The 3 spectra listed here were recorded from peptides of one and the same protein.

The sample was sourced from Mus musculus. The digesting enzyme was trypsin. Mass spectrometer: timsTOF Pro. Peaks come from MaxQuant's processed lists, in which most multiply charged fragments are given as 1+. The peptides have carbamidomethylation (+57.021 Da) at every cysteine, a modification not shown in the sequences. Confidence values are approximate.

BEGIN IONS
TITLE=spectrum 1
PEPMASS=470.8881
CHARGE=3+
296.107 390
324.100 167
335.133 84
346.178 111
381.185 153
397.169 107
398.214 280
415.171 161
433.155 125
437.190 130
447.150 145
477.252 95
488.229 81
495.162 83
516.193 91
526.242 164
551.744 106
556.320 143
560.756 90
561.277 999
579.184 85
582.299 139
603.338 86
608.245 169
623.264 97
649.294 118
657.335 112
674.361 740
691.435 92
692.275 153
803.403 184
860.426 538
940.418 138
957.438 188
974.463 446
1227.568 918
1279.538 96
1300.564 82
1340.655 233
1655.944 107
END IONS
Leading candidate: LCYNGEIYNHK (secure)
Interpreted peaks:
* 398.214 = y3
* 561.277 = y4
* 674.361 = y5
* 803.403 = y6
* 860.426 = y7
* 974.463 = y8
* 437.190 = b3
* 608.245 = b5
* 381.185 = y3-NH3
* 657.335 = y5-NH3
* 957.438 = y8-NH3
* 560.756 = y9-NH3++
* 1279.538 = y10-H2O
* 296.107 = internal-CY-CO
* 324.100 = internal-CY
* 335.133 = internal-YNG
* 415.171 = internal-YNH
* 495.162 = internal-CYNG

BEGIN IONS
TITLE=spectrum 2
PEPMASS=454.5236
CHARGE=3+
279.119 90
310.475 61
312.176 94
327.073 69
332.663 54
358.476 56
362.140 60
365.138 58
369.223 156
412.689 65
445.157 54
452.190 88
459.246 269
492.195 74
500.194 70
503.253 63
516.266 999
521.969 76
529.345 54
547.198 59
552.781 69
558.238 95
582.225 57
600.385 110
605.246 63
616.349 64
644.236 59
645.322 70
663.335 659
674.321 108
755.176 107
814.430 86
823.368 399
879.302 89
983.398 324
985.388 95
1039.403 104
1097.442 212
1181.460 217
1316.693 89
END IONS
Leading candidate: YTNCCFGFHR (secure)
Interpreted peaks:
* 312.176 = y2
* 459.246 = y3
* 516.266 = y4
* 663.335 = y5
* 823.368 = y6
* 983.398 = y7
* 492.195 = y7++
* 1097.442 = y8
* 1181.460 = y9-NH3
* 362.140 = b3-NH3

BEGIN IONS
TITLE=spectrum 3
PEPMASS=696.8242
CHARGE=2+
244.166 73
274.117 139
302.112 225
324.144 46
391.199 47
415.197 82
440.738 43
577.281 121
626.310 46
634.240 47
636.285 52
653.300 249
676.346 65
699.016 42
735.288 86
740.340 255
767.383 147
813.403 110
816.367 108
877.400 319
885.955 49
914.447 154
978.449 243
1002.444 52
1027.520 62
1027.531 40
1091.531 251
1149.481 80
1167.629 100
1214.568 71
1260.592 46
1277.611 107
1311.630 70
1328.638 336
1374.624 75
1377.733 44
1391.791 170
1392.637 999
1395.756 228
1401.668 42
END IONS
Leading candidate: DWLTHYWM(+15.99)PK (secure)
Interpreted peaks:
* 244.166 = y2
* 391.199 = y3
* 577.281 = y4
* 740.340 = y5
* 877.400 = y6
* 978.449 = y7
* 1091.531 = y8
* 1277.611 = y9
* 302.112 = b2
* 415.197 = b3
* 653.300 = b5
* 816.367 = b6
* 1002.444 = b7
* 1149.481 = b8
* 676.346 = y5-CH4SO
* 813.403 = y6-CH4SO
* 914.447 = y7-CH4SO
* 1027.531 = y8-CH4SO
* 1260.592 = y9-NH3
* 274.117 = a2
* 1392.637 = prec
* 634.240 = internal-HYWM(+15.99)

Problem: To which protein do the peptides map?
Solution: Asparagine synthetase [glutamine-hydrolyzing] (Asns, Q61024).

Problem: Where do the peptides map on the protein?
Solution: YTNCCFGFHR (40-49), LCYNGEIYNHK (72-82), DWLTHYWMPK (531-540).

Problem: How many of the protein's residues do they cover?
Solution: The sequence coverage is 31 of 561 residues, equal to 6%.